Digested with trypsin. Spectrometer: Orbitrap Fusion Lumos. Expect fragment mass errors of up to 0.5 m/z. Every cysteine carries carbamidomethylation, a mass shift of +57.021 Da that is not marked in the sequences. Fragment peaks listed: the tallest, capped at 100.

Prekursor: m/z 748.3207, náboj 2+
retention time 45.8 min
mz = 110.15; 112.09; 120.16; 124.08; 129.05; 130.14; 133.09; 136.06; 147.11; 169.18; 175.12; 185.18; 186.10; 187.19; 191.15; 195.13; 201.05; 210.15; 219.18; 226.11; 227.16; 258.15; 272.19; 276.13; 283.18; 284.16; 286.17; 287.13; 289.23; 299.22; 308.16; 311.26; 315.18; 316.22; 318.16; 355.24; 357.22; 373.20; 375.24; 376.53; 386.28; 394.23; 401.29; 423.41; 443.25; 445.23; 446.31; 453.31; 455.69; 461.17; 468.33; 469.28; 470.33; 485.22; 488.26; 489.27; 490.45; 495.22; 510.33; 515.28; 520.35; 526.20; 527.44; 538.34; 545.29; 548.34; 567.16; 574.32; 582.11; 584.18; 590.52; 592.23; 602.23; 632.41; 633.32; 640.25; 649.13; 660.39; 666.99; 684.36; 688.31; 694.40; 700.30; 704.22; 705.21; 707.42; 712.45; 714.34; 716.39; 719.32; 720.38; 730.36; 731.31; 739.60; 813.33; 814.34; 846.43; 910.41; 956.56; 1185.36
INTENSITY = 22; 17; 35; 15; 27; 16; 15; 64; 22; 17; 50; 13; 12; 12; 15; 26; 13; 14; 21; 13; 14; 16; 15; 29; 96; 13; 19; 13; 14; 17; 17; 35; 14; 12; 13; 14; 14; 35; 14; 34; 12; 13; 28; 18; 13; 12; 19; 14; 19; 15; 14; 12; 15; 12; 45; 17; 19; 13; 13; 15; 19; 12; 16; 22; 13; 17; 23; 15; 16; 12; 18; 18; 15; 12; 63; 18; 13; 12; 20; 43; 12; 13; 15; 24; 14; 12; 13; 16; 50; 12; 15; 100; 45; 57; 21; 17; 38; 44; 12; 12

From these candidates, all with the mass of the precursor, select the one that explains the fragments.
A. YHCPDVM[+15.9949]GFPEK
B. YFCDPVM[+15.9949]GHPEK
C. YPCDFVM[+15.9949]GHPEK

B, i.e. YFCDPVM[+15.9949]GHPEK. Ion types: b and y; matched: 9 for A, 13 for B and 10 for C.

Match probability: 99%
Fragment matches:
ion	m/z
a2	283.18
p-H2O^2+	739.60
y8	910.41
y3	373.20
Imm-F	120.16
b2	311.26
y2	276.13
y1-H2O	129.05
y5	567.16
y1	147.11
Imm-H	110.15
y7	813.33
y11^2+	666.99
y8^2+	455.69
y6	714.34
y2-H2O	258.15
a3	443.25
y4	510.33
y10	1185.36